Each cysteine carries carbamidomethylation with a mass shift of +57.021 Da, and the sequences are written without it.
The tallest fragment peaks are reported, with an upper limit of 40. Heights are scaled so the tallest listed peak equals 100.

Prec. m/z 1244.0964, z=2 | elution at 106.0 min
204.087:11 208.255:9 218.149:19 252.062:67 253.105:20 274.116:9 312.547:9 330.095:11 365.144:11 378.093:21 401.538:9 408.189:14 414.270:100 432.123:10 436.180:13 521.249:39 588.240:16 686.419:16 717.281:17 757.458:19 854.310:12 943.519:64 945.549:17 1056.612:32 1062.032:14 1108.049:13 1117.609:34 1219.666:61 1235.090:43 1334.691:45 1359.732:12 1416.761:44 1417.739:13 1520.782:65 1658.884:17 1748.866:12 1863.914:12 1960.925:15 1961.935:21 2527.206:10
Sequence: YSNASTDDLWDYLGEASGKPVAK
Posterior probability: 90%
Other contenders: none
Formula: C110H163N27O39
Monoisotopic mass: 2486.1601 Da
Mass error: +7.3 ppm
Intensity explained: 56%
Protein match: Aminopeptidase (NEMVEDRAFT_v1g240852, A7RUV9)
Position in protein: 422-444
Species: Nematostella vectensis
Observed mass: 2486.178 Da
Marked peaks: 218.149: y2, 414.270: y4, 686.419: y7, 757.458: y8, 943.519: y10, 1056.612: y11, 1219.666: y12, 1334.691: y13, 1520.782: y14, 1748.866: y16, 1863.914: y17, 1062.032: y20 2+, 365.144: b3, 436.180: b4, 854.310: b8, 408.189: a4, 1235.090: precursor-H2O 2+

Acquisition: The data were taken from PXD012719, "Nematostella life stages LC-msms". The specimen is from Nematostella vectensis. Digestion of the proteins employed trypsin. MS instrument: Q Exactive | fragmentation: HCD.